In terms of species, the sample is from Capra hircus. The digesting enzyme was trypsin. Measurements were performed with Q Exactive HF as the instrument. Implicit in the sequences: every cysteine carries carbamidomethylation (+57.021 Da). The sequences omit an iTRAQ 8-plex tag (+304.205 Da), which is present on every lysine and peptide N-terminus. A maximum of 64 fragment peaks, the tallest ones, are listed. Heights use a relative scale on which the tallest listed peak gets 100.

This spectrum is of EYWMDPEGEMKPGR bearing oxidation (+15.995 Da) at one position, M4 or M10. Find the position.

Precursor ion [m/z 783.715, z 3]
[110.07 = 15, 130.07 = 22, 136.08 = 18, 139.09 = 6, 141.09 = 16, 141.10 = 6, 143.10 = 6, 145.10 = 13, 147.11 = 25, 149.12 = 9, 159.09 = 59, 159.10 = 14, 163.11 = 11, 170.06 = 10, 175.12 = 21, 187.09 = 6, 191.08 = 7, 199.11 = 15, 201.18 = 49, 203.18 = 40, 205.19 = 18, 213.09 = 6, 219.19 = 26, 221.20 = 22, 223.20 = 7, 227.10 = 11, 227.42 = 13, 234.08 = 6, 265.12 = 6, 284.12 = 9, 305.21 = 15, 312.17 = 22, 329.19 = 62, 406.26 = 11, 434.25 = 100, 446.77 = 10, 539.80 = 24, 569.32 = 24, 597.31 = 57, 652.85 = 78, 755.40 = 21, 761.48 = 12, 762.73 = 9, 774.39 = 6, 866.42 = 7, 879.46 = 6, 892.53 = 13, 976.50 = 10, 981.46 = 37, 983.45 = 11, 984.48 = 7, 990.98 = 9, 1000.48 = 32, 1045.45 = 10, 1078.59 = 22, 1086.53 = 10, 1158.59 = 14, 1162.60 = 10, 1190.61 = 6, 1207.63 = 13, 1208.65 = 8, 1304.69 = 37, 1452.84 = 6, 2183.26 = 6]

Placement on M4 fits y7^2+ at 539.80, y9^2+ at 652.85 and y9 at 1304.69; placement on M10 does not. EYWM[Oxidation]DPEGEMKPGR, with M4 as the site.

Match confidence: 99%
Explained peaks:
175.12 y1 +R
329.19 y3 +PG
761.48 y4 +K
892.53 y5 +M
446.77 y5^2+
1078.59 y7 +GE
539.80 y7^2+
1207.63 y8 +E
1304.69 y9 +P
652.85 y9^2+
434.25 b1 +E
597.31 b2 +Y
1045.45 b5 +WM[Oxidation]D
312.17 y3-17
1190.61 y8-17
981.46 b5-64
406.26 a1
569.32 a2
755.40 a3
284.12 internal PEG
976.50 internal PEGEMK
136.08 imm(Y)
159.09 imm(W)
305.21 whole tag